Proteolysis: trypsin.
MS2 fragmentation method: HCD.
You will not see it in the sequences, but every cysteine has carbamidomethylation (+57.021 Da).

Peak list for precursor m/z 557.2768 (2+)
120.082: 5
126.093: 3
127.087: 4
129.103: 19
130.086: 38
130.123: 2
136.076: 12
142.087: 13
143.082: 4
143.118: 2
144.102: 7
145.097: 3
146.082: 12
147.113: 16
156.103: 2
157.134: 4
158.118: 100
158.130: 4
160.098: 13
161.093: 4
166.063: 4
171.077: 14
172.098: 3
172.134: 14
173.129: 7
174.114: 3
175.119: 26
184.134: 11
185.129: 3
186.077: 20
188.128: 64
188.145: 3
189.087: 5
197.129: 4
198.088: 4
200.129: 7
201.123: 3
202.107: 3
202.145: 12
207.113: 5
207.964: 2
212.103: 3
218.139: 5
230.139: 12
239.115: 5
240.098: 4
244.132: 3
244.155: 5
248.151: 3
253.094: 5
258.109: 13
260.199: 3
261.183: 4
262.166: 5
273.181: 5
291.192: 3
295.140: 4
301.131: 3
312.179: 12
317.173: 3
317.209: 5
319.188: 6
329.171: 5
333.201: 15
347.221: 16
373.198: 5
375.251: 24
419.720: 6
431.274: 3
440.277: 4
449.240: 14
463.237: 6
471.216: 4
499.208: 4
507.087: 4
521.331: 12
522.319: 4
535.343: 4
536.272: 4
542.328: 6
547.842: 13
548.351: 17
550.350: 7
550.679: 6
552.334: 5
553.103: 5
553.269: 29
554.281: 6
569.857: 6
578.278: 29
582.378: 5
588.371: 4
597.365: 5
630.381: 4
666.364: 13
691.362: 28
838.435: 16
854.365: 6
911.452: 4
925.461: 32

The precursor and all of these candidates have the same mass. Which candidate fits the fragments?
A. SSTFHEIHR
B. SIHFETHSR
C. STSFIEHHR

The answer is STSFIEHHR, option C. b and y ions with a match: 5 for A, 2 for B and 11 for C.

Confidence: 90%
Peak assignments: {"120.082": "immonium F", "161.093": "a2+", "171.077": "b2-H2O+", "175.119": "y1+", "189.087": "b2+", "258.109": "b3-H2O+", "312.179": "y2+", "419.720": "y6++", "449.240": "y3+", "463.237": "y7++", "536.272": "b5+", "578.278": "y4+", "691.362": "y5+", "838.435": "y6+", "925.461": "y7+"}